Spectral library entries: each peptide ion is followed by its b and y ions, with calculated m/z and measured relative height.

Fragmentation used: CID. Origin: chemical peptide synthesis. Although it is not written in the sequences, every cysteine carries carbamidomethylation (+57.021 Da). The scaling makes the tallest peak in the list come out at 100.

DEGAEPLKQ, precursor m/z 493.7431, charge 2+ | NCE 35
147.076 11 y1+
243.158 1 y4++
245.077 20 b2+
275.171 18 y2+
302.098 13 b3+
371.708 3 y7++
373.135 21 b4+
388.255 4 y3+
420.709 31 b8++
436.230 11 y8++
485.308 100 y4+
502.178 11 b5+
599.231 4 b6+
614.351 31 y5+
685.388 8 y6+
712.315 26 b7+
742.409 53 y7+
840.410 50 b8+

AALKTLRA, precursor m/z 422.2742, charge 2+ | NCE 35
143.081 4 b2+
243.158 2 b5++
246.156 3 y2+
256.166 6 b3+
294.695 16 y5++
351.237 60 y6++
359.240 15 y3+
377.750 31 b7++
384.261 5 b4+
386.756 90 y7++
460.288 100 y4+
485.308 4 b5+
588.383 52 y5+
598.392 2 b6+
701.467 13 y6+
754.493 1 b7+

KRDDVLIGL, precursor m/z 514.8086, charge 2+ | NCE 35
189.123 8 y2+
285.203 2 b2+
302.207 10 y3+
364.208 14 b6++
400.230 4 b3+
415.292 3 y4+
420.751 100 b7++
449.261 21 b8++
614.326 10 b5+
727.410 45 b6+
840.494 19 b7+
897.515 3 b8+

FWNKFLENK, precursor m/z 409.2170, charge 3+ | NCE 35
147.113 2 y1+
252.145 14 y4++
261.156 13 y2+
288.650 17 b4++
325.679 9 y5++
334.155 20 b2+
362.184 37 b5++
390.198 100 y3+
418.726 12 b6++
446.748 36 y7++
448.198 2 b3+
483.248 5 b7++
503.282 48 y4+
539.788 9 y8++
540.269 1 b8++
576.293 8 b4+
650.351 11 y5+
723.361 12 b5+
836.445 1 b6+

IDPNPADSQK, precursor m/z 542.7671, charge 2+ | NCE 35
229.118 4 b2+
362.203 9 y3+
428.712 100 y8++
440.214 5 b4+
477.230 3 y4+
486.225 9 y9++
645.320 28 y6+
723.331 7 b7+
759.363 4 y7+
856.416 19 y8+
938.421 1 b9+
971.443 2 y9+

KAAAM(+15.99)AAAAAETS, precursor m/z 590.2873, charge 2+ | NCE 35
207.098 7 y2+
336.140 4 y3+
387.202 1 b9++
407.177 3 y4+
422.721 3 b10++
478.214 7 y5+
487.242 20 b11++
489.249 4 b5+
537.766 100 b12++
549.251 9 y6+
560.286 6 b6+
620.289 2 y7+
631.323 8 b7+
691.326 3 y8+
702.360 13 b8+
773.397 18 b9+
844.435 14 b10+
909.398 3 y10+
973.477 28 b11+

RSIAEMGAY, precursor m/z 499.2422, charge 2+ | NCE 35
182.081 33 y1+
253.118 4 y2+
310.140 7 y3+
357.224 2 b3+
373.187 5 b7++
408.705 29 b8++
428.262 4 b4+
441.180 13 y4+
557.304 15 b5+
570.223 2 y5+
641.260 1 y6+
688.345 12 b6+
745.366 11 b7+
816.403 100 b8+

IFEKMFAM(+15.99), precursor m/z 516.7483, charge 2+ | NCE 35
166.053 70 y1+
237.090 3 y2+
261.160 11 b2+
384.159 3 y3+
390.202 3 b3+
434.225 16 b7++
460.206 3 y7++
643.294 4 y5+
772.337 33 y6+
796.406 4 b6+
867.443 100 b7+
919.405 4 y7+

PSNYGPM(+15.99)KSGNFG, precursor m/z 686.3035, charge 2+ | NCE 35
223.108 7 y2+
299.135 19 b3+
337.151 2 y3+
378.671 5 y7++
394.172 2 y4+
427.197 5 y8++
446.205 7 b8++
455.708 2 y9++
462.198 28 b4+
481.204 9 y5+
518.232 5 b10++
519.220 16 b5+
537.240 9 y10++
575.253 60 b11++
594.261 16 y11++
609.299 26 y6+
616.273 14 b6+
637.777 12 y12++
648.788 58 b12++
756.334 5 y7+
763.308 12 b7+
853.387 63 y8+
891.403 26 b8+
910.409 100 y9+
978.435 7 b9+
1035.456 7 b10+
1073.472 26 y10+
1149.499 12 b11+
1187.515 14 y11+
1274.547 7 y12+

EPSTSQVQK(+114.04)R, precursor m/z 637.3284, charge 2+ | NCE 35
417.257 66 y2+
430.241 6 y6++
480.765 17 y7++
502.214 1 b5+
524.281 45 y8++
545.315 100 y3+
550.273 4 b9++
572.807 30 y9++
630.273 18 b6+
644.384 56 y4+
729.341 2 b7+
772.442 32 y5+
857.400 4 b8+
859.474 33 y6+
960.522 8 y7+
1047.554 5 y8+
1099.538 5 b9+

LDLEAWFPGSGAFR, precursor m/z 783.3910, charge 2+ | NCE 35
322.187 1 y2+
342.202 2 b3+
450.246 3 y4+
471.245 4 b4+
512.754 5 y9++
537.278 2 y5+
542.282 8 b5+
594.299 4 y6+
612.793 1 y11++
669.336 4 y12++
691.352 100 y7+
728.361 28 b6+
838.421 64 y8+
875.430 38 b7+
972.483 1 b8+
1024.500 32 y9+
1095.537 13 y10+
1116.536 1 b10+
1224.580 2 y11+
1244.595 1 b12+
1391.663 1 b13+

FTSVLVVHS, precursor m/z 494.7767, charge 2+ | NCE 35
221.126 22 y4++
243.109 6 y2+
249.123 34 b2+
277.668 3 y5++
336.155 3 b3+
342.177 13 y3+
370.719 5 y7++
421.243 4 y8++
435.224 8 b4+
441.246 60 y4+
442.255 71 b8++
548.308 13 b5+
554.330 43 y5+
647.376 8 b6+
653.398 12 y6+
740.430 100 y7+
746.445 6 b7+
841.478 5 y8+
883.504 14 b8+

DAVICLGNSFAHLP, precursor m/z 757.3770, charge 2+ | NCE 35
229.155 2 y2+
286.140 12 b3+
366.214 6 y3+
399.224 10 b4+
437.251 7 y4+
558.269 4 y10++
559.254 10 b5+
584.319 13 y5+
614.811 21 y11++
643.303 100 b12++
664.345 6 y12++
671.351 9 y6+
672.339 25 b6+
699.845 34 b13++
729.360 14 b7+
785.394 9 y7+
842.416 35 y8+
843.403 17 b8+
930.435 14 b9+
955.500 17 y9+
1077.503 7 b10+
1115.530 35 y10+
1148.541 8 b11+
1228.614 12 y11+
1285.599 9 b12+
1398.720 21 y13+

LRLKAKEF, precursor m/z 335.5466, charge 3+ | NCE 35
135.600 4 b2++
166.086 49 y1+
247.634 16 y4++
256.189 22 b4++
270.192 36 b2+
291.708 13 b5++
295.129 4 y2+
311.682 9 y5++
355.755 100 b6++
368.224 9 y6++
383.277 24 b3+
420.277 64 b7++
423.224 13 y3+
446.274 18 y7++
494.261 71 y4+
511.371 22 b4+
582.409 4 b5+
622.356 4 y5+